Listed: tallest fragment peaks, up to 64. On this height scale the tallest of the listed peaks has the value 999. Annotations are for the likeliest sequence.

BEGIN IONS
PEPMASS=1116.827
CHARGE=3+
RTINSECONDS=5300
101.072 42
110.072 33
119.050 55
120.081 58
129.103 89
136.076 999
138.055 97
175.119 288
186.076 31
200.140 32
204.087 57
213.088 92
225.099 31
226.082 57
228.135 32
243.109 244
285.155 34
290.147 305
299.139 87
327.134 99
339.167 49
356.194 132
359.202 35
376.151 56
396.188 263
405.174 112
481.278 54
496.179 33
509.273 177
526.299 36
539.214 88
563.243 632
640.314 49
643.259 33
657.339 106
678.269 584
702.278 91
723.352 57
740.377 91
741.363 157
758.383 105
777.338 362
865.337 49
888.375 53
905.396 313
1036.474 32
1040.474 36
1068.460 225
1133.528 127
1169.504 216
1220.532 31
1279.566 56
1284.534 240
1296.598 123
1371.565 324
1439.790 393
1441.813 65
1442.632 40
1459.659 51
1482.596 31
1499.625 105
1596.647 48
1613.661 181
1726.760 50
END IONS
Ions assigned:
y1 +R	175.12
y2 +D	290.15
y3 +D	405.17
y5 +GT	563.24
y6 +D	678.27
y7 +V	777.34
y8 +Q	905.40
y9 +Y	1068.46
y10 +T	1169.50
y11 +D	1284.53
y12 +S	1371.57
y13 +Q	1499.63
y14 +N	1613.66
y15 +L	1726.76
b2 +QN	243.11
b3 +L	356.19
b5 +GL	526.30
b6 +M	657.34
b7 +T	758.38
b10 +PDY	1133.53
b11 +Y	1296.60
b12 +Y	1459.66
y8-NH3	888.38
y13-NH3	1482.60
y14-NH3	1596.65
b2-H2O	225.10
b2-NH3	226.08
b3-NH3	339.17
b4-NH3	396.19
b5-NH3	509.27
b6-NH3	640.31
b7-H2O	740.38
b7-NH3	741.36
b11-NH3	1279.57
b12-NH3	1442.63
a1	101.07
int NL-CO	200.14
int PD	213.09
int NL	228.14
int NLG	285.16
int YY-CO	299.14
int YY	327.13
int PDY	376.15
int PDYY	539.21
int PDYYY	702.28
int PDYYYY	865.34
immonium Y	136.08
ID: QNLGLMTPDYYYYLNQSDTYQVDGTDDR
Confidence: secure, 99%
PTMs: none
Explained intensity: 87%
Protein match: Unconventional myosin-If (MYO1F, O00160)
Position in protein: 223-250
Protein's organism: Homo sapiens
Neutral mass: 3347.459 Da
Residues the ladder does not order: Q1-N2, G4-L5, P8-Y10, G24-T25

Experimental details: In terms of species, the sample is from Homo sapiens. Sample details: material: kidney tissue; method: LC-MS/MS, Q Exactive HF. Peptides were produced with trypsin as the protease. Precursors were fragmented using HCD.